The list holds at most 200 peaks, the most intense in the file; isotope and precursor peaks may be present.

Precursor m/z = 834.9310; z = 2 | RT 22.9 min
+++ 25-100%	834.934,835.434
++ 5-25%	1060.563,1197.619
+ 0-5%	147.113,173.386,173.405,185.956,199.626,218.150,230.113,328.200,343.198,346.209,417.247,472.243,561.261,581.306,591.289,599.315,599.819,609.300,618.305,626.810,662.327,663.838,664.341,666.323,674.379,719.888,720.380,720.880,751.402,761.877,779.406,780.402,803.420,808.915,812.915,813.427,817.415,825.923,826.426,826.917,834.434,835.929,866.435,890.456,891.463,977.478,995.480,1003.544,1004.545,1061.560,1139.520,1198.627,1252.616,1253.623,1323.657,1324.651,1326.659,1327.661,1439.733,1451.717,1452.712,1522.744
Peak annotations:
147.113 y1 +K
218.150 y2 +A
346.209 y3 +Q
417.247 y4 +A
674.379 y7 +GSL
803.420 y8 +E
890.456 y9 +S
1003.544 y10 +I
1060.563 y11 +G
1197.619 y12 +H
599.315 y12(2+)
1326.659 y13 +Q[Deamidated]
663.838 y13(2+)
1439.733 y14 +I
720.380 y14(2+)
230.113 b2 +TQ
343.198 b3 +I
472.243 b4 +Q[Deamidated]
609.300 b5 +H
666.323 b6 +G
779.406 b7 +I
866.435 b8 +S
995.480 b9 +E
1139.520 b11 +GS
1252.616 b12 +L
626.810 b12(2+)
1323.657 b13 +A
662.327 b13(2+)
1451.717 b14 +Q
1522.744 b15 +A
761.877 b15(2+)
328.200 y3-H2O
591.289 b5-H2O
977.478 b9-H2O
561.261 b11-H2O(2+)
618.305 b12-NH3(2+)
581.306 a5
825.923 precursor-H2O(2+)
826.426 precursor-NH3(2+)
834.934 precursor(2+)
599.819 y12(2+) isotope
664.341 y13(2+) isotope
720.880 y14(2+) isotope
835.434 precursor(2+) isotope
835.929 precursor(2+) 2nd isotope
891.463 y9 isotope
1004.545 y10 isotope
1061.560 y11 isotope
1198.627 y12 isotope
1253.623 b12 isotope
1324.651 b13 isotope
1327.661 y13 isotope
1452.712 b14 isotope
Putative IDs:
  TQIQ[Deamidated]HGISEGSLAQAK 0.99
Chemical formula: C70H117N21O26
Intensity explained: 94%
Bonds covered: 13 of 15
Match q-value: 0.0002
Protein match: Serine/threonine phosphatase stp (stp2, A0A0D8FTE3)
Protein positions: 356-371
Taxon: Ferrimicrobium acidiphilum

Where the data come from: Sampled organism(s): Ferrimicrobium acidiphilum DSM 19497. Conditions of this sample: run type: fraction series; strain: DSM 19497; material: cells; fraction: basic reverse phase fraction 06. The enzyme used for digestion was trypsin. For these measurements the instrument was Orbitrap Fusion and fragmentation was done by HCD.